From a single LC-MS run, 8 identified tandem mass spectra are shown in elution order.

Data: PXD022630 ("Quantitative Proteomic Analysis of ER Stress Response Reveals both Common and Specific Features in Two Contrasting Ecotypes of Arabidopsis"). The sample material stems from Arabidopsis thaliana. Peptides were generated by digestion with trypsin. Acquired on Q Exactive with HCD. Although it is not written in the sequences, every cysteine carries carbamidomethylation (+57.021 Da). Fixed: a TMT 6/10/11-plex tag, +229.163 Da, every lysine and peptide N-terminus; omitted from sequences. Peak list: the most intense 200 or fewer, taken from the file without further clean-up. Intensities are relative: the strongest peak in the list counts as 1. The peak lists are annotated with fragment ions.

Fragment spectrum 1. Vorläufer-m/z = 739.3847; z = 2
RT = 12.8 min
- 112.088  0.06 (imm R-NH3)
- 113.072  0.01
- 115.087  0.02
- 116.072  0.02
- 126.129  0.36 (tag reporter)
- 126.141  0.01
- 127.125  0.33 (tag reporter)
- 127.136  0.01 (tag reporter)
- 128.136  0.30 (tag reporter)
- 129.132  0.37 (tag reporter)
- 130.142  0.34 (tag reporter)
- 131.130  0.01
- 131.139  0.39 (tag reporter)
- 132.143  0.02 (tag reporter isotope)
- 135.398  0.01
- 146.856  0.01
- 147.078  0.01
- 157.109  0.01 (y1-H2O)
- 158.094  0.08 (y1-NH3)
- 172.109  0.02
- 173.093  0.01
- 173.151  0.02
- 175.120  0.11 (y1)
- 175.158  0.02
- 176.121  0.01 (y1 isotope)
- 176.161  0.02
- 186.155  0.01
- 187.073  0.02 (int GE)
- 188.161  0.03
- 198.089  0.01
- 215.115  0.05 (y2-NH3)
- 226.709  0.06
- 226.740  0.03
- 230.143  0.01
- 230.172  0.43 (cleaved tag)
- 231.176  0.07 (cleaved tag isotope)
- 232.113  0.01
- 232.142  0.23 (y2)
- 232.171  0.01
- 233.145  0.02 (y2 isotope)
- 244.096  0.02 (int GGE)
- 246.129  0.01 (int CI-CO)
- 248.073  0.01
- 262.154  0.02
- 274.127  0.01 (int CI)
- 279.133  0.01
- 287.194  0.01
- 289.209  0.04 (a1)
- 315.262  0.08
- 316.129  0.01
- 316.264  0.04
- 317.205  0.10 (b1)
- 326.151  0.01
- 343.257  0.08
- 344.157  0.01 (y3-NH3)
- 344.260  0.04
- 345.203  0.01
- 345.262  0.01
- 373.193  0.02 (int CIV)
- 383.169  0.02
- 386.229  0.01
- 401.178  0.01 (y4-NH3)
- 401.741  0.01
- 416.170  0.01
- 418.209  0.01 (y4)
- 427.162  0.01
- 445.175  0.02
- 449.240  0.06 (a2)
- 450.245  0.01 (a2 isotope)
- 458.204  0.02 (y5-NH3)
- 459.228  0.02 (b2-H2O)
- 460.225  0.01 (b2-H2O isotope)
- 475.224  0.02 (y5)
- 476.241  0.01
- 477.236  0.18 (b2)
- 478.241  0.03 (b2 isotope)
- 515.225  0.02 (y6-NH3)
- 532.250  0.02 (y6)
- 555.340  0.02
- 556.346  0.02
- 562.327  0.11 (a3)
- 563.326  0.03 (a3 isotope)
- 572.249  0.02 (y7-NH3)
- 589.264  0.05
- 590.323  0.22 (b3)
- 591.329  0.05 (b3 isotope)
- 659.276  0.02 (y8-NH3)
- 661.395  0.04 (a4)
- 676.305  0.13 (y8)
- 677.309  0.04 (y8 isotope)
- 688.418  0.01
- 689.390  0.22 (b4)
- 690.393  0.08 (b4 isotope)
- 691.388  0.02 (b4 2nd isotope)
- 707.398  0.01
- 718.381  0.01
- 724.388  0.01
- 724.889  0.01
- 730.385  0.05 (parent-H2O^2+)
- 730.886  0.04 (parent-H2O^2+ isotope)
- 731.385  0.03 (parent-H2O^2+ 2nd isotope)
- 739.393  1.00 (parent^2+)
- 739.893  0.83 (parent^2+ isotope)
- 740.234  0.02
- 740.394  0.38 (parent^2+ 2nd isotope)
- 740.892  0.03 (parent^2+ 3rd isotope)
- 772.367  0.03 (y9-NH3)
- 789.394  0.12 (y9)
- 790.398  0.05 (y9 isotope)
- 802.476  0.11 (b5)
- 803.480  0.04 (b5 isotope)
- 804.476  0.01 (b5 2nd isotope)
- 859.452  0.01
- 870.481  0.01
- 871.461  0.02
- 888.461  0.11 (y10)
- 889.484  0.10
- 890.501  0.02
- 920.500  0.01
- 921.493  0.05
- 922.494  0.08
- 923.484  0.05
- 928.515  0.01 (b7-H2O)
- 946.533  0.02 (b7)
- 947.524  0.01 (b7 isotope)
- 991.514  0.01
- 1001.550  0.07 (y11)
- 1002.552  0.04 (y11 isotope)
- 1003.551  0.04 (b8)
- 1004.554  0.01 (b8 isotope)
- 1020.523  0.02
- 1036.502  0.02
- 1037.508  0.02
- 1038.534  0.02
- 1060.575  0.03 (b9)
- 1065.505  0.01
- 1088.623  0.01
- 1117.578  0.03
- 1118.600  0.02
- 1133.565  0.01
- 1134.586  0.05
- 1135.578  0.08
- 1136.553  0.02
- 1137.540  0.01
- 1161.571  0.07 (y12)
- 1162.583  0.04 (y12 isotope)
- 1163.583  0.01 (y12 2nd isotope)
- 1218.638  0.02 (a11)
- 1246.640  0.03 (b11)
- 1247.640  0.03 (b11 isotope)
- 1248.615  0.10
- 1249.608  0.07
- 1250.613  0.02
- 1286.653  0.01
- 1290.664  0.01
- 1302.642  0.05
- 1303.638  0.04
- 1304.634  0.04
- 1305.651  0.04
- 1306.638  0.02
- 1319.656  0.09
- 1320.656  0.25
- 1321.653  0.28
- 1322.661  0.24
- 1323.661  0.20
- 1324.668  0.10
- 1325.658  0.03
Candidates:
  SCIVLSGGGGEGR 0.90
Molecular formula: C57[13C]4H105N18[15N]O21S | Observed mass: 1476.755 Da

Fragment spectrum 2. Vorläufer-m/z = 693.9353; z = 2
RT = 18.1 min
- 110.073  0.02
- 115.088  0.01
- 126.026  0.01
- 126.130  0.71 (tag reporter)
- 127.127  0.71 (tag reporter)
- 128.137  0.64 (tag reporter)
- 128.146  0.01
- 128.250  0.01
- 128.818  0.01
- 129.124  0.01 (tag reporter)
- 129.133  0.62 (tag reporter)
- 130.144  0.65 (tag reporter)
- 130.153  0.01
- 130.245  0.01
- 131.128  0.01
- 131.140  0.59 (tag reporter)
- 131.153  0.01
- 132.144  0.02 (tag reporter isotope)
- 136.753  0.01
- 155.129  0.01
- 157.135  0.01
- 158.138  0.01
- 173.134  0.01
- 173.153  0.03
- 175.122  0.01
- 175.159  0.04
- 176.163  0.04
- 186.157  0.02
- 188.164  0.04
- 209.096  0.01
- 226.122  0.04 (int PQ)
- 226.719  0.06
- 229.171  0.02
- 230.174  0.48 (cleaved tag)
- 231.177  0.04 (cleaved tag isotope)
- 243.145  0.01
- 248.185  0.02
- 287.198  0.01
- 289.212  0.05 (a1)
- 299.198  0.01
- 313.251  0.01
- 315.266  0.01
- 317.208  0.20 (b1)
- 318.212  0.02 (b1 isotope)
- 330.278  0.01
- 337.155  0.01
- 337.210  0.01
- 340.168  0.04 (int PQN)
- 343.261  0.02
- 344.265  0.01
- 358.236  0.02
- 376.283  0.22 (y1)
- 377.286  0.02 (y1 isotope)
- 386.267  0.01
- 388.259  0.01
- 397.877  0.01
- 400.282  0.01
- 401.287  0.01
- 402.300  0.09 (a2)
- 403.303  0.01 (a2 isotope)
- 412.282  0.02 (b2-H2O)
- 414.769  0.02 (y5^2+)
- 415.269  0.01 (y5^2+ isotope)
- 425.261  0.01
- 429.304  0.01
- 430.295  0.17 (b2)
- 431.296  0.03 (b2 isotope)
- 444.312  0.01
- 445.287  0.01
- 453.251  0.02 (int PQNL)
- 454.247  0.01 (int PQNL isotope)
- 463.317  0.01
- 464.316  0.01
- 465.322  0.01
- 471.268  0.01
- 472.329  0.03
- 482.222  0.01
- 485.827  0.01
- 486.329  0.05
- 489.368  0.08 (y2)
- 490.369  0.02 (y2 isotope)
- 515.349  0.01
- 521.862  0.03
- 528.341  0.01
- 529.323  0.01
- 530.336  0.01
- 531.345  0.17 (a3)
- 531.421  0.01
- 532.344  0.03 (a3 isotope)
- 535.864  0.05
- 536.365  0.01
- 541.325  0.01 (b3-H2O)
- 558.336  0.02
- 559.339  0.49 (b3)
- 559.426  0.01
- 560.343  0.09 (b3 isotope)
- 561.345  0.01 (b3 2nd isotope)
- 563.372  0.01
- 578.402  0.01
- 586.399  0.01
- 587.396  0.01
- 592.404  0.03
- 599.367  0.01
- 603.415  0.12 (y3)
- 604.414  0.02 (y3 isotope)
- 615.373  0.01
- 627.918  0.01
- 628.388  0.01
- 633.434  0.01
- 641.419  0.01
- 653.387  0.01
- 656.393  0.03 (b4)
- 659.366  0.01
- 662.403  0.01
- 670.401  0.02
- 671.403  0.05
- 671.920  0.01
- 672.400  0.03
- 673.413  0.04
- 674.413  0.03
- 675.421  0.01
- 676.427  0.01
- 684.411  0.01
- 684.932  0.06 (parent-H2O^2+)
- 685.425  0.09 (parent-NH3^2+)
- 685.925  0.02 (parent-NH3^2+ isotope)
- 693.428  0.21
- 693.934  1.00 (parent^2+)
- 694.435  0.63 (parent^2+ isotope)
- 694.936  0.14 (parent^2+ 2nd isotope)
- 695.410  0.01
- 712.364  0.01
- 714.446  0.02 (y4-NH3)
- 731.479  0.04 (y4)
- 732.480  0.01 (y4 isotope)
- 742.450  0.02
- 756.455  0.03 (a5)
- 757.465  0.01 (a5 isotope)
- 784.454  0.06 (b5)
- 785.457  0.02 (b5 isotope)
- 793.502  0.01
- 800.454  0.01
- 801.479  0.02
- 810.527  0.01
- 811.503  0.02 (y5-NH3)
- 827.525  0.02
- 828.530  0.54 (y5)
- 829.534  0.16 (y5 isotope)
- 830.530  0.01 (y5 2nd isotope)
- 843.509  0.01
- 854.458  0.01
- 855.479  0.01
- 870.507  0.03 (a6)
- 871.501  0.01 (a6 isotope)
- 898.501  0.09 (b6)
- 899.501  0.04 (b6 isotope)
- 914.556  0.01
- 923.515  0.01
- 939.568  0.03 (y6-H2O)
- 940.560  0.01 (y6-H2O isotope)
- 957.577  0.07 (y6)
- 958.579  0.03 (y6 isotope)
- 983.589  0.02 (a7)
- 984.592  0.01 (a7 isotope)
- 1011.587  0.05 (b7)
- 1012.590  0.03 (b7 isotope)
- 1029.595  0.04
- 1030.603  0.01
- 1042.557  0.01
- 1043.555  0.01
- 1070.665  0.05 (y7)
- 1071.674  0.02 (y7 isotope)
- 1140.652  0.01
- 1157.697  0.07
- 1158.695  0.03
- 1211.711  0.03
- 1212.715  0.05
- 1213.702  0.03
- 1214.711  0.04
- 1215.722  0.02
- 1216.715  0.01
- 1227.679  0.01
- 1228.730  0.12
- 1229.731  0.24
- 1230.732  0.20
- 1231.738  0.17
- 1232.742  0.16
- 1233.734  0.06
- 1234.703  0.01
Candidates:
  SLEPQNLK 0.99
Molecular formula: C56[13C]8H109N13[15N]2O18 | Observed mass: 1385.856 Da

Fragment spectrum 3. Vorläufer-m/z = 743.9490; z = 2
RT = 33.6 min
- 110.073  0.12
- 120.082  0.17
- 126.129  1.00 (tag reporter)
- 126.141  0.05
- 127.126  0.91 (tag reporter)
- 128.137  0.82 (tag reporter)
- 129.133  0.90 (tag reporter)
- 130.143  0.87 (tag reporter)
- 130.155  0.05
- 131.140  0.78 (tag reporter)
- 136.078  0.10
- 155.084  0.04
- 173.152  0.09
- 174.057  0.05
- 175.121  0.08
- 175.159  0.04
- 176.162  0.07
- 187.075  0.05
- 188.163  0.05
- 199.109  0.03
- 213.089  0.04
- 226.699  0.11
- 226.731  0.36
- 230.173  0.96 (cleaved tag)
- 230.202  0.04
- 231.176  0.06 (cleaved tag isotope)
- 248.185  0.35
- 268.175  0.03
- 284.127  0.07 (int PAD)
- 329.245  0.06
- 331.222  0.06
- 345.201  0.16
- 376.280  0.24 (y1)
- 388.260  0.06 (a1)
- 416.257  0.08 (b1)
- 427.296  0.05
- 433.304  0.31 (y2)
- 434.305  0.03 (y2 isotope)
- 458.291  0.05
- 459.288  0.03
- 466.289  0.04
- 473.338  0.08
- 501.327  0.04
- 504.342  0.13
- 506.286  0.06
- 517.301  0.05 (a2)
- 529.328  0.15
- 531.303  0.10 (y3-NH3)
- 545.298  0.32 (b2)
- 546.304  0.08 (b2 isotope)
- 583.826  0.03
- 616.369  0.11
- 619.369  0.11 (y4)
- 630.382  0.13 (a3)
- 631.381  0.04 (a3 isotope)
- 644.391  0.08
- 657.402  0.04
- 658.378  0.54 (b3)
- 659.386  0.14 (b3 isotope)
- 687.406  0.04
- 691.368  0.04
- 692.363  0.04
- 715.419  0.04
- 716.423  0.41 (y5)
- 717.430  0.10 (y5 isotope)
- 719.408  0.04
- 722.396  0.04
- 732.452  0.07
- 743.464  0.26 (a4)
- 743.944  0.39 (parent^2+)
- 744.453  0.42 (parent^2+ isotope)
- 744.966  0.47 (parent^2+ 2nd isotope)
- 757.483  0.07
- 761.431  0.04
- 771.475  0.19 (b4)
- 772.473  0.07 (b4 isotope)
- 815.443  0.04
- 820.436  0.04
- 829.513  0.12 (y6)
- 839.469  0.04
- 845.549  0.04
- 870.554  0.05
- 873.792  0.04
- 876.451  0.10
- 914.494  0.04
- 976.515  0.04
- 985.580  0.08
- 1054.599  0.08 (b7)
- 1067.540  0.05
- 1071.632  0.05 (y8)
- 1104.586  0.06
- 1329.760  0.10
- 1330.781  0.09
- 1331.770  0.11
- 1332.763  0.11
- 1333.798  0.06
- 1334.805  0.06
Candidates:
  WEILPADGK 0.99
Molecular formula: C64[13C]8H113N13[15N]2O18 | Observed mass: 1485.883 Da

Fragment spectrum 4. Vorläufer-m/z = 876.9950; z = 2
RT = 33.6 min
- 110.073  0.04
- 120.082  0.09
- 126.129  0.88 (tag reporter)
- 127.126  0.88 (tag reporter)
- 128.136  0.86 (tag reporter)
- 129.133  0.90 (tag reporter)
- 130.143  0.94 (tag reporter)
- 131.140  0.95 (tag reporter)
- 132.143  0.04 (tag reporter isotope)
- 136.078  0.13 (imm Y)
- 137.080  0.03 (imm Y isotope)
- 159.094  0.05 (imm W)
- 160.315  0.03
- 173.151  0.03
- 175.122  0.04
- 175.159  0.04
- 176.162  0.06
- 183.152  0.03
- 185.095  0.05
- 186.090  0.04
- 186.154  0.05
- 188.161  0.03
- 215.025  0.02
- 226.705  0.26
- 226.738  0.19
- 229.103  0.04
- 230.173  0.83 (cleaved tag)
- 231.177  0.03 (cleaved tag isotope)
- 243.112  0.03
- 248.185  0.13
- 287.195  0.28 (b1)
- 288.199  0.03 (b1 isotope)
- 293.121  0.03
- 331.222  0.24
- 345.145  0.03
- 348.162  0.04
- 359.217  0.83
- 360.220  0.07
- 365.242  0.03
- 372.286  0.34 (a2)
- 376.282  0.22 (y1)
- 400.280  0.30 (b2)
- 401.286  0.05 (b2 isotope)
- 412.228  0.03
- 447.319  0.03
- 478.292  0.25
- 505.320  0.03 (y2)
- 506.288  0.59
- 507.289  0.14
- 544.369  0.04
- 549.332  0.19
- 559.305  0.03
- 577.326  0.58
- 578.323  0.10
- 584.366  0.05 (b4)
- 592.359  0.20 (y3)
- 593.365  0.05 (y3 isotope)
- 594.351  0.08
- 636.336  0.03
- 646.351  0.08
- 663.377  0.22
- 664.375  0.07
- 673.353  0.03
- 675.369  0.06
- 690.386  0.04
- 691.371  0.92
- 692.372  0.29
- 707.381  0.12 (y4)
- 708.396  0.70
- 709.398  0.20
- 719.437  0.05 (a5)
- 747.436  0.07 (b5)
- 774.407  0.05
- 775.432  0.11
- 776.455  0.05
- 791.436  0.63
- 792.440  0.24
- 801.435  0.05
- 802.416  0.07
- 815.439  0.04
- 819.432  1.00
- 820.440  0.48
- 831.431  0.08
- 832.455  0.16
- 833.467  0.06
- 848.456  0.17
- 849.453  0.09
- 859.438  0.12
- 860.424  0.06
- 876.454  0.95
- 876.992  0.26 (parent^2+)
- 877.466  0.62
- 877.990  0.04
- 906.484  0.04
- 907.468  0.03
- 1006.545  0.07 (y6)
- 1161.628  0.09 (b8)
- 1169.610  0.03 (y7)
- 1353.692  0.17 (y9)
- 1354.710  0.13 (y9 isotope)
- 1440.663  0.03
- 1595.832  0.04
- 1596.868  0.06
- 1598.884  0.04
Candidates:
  GIPSYWIDSEK 0.99
Molecular formula: C76[13C]8H127N15[15N]2O23 | Observed mass: 1751.975 Da

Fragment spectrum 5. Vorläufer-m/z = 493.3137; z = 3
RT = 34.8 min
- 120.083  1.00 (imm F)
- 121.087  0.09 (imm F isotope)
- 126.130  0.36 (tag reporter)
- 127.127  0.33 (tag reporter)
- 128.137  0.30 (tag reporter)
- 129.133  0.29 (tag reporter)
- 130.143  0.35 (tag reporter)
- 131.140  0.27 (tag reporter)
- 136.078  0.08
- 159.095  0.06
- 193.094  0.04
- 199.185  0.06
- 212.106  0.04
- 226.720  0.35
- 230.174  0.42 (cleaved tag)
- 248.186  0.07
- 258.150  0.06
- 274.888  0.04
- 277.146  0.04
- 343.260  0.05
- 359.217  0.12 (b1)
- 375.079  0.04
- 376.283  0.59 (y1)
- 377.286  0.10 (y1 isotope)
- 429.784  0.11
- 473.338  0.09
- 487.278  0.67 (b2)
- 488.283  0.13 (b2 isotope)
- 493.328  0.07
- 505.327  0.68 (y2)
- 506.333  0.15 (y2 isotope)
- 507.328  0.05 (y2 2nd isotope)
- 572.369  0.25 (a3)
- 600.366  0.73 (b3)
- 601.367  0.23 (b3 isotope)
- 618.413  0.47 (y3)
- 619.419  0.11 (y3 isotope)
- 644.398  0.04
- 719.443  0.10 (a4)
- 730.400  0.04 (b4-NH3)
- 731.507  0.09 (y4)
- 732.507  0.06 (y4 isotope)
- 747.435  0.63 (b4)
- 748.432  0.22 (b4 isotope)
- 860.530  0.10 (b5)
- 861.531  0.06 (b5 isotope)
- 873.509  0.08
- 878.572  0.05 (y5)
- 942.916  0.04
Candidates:
  EQLFIIEK 0.99
Molecular formula: C64[13C]8H118N12[15N]2O18 | Observed mass: 1476.919 Da

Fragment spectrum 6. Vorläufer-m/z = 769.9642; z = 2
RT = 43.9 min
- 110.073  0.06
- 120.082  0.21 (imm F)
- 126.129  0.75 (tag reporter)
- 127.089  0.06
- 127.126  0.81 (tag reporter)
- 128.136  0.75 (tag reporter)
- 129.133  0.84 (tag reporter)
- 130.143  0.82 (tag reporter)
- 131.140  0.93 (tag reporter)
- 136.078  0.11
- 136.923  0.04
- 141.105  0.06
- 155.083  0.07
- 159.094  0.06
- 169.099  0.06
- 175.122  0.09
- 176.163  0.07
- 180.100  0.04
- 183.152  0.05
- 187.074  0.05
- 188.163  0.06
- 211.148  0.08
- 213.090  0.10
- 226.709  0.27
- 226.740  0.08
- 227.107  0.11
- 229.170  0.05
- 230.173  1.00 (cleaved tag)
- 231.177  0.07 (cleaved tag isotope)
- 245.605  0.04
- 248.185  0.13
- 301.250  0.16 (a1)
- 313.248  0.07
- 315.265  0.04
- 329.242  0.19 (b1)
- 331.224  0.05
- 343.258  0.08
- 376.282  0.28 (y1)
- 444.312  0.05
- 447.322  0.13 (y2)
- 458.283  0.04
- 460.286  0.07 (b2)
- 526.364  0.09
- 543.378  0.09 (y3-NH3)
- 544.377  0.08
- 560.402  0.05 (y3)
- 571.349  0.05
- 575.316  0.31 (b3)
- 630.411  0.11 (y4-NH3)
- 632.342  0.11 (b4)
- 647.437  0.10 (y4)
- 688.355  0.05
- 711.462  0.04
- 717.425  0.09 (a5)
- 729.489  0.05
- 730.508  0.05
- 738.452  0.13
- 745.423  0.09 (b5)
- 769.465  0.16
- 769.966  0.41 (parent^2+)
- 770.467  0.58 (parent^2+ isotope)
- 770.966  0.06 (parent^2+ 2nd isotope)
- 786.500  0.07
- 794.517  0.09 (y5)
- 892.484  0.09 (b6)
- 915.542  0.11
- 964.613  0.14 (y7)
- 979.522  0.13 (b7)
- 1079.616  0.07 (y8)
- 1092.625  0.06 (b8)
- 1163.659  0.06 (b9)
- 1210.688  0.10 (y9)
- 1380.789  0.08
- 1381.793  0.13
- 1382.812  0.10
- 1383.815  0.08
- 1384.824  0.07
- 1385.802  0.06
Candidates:
  VMDGLFSLAK 0.99
Molecular formula: C65[13C]8H121N13[15N]2O18S | Observed mass: 1537.914 Da

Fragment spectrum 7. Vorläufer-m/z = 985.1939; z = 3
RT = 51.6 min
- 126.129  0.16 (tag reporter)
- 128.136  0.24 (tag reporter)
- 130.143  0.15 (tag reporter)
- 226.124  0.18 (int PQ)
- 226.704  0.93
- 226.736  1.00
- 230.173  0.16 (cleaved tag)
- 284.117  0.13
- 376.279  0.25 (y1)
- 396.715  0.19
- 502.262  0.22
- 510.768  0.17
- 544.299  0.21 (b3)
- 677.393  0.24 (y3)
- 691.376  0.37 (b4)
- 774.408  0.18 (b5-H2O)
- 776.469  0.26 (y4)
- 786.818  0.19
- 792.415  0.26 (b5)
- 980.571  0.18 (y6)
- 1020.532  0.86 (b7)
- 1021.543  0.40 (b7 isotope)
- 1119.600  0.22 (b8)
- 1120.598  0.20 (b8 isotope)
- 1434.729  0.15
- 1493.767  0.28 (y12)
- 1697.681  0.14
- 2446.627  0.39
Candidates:
  QDAFTLDVLEVPQGSGSGFVWDK 0.90
Molecular formula: C129[13C]8H207N29[15N]2O41 | Observed mass: 2952.560 Da

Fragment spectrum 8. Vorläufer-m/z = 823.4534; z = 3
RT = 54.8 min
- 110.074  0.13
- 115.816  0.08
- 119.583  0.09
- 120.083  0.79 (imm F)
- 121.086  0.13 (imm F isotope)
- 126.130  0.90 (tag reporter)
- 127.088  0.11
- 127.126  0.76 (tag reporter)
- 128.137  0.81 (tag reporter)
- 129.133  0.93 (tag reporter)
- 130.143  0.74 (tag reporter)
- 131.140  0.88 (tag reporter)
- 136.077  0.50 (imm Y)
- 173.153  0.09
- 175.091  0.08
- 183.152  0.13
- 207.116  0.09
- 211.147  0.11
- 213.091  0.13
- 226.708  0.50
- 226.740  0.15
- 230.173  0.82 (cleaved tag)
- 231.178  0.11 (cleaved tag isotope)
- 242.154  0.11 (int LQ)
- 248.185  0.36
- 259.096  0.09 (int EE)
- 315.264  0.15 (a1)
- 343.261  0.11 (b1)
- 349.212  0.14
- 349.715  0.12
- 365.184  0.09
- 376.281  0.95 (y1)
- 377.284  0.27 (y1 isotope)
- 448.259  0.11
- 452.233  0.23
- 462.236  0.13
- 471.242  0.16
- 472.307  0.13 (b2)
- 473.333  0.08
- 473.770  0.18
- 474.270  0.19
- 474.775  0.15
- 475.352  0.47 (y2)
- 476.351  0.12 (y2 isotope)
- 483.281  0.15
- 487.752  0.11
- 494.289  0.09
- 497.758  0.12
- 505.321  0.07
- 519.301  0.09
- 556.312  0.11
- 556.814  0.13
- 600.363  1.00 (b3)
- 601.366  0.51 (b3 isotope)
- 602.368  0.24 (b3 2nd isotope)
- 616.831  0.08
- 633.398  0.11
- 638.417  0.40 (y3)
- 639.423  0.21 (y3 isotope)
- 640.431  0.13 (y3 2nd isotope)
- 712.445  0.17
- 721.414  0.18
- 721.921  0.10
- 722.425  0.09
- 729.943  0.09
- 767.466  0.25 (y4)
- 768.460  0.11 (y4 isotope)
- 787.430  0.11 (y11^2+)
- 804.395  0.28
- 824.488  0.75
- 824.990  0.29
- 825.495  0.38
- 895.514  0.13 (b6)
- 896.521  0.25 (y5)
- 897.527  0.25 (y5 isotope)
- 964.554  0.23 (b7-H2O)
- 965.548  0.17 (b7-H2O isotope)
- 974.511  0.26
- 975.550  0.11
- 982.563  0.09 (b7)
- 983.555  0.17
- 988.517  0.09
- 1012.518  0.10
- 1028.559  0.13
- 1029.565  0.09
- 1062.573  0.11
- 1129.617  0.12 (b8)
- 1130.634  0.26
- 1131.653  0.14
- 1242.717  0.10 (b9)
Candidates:
  IEQPPTSFLQAMEEYVK 0.99
Molecular formula: C107[13C]8H180N22[15N]2O33S | Observed mass: 2467.338 Da